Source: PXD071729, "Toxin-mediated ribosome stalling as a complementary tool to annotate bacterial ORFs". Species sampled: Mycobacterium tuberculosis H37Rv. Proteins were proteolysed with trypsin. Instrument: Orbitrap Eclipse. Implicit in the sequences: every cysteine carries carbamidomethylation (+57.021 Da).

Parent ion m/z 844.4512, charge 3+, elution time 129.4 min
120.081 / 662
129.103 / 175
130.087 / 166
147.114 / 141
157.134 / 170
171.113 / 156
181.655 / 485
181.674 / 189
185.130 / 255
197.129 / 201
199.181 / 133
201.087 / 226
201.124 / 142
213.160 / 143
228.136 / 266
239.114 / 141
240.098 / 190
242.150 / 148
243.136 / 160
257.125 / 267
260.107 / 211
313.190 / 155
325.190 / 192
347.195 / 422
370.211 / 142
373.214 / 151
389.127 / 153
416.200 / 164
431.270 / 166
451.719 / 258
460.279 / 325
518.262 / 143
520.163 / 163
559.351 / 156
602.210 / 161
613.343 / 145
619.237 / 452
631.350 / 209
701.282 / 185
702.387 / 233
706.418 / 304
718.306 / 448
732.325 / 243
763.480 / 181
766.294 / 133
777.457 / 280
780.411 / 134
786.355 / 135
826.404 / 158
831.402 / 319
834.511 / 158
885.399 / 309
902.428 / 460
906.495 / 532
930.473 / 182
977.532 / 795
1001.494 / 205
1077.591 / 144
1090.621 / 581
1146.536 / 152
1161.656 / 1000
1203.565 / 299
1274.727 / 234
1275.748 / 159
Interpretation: VCNNMVLAVQQIAIAEAFVLAEK
ID confidence: near certain, 99%
PTMs: only the fixed ones | Molecular formula: C112H187N29O33S2 | Monoisotopic mass: 2530.3288 Da | Mass error: +1.2 ppm | Backbone bonds with an ion: 17 of 22 | Taxon: Mycobacterium tuberculosis | Observed mass: 2530.332 Da | Residues whose order the peaks leave open: V1-C2, N3-M5, A21-E22
Fragment assignments: 1161.656 y11; 977.532 y9; 120.081 Imm-F; 1090.621 y10; 906.495 y8; 902.428 b8; 619.237 b5; 718.306 b6; 347.195 y3; 460.279 y4; 831.402 b7; 885.399 b8-NH3; 706.418 y6; 777.457 y7; 257.125 int. QQ; 228.136 int. VQ; 185.130 int. LA; 1274.727 y12; 201.087 int. AE; 260.107 b2; 1001.494 b9; 701.282 b6-NH3; 129.103 y1-H2O; 157.134 int. LA-CO; 130.087 y1-NH3; 431.270 int. AFVL; 520.163 int. CNNM; 602.210 b5-NH3; 171.113 int. AV; 559.351 y5; 313.190 int. QIA; 389.127 int. CNN; 242.150 int. QI; 213.160 int. VL; 370.211 int. QQI; 147.114 y1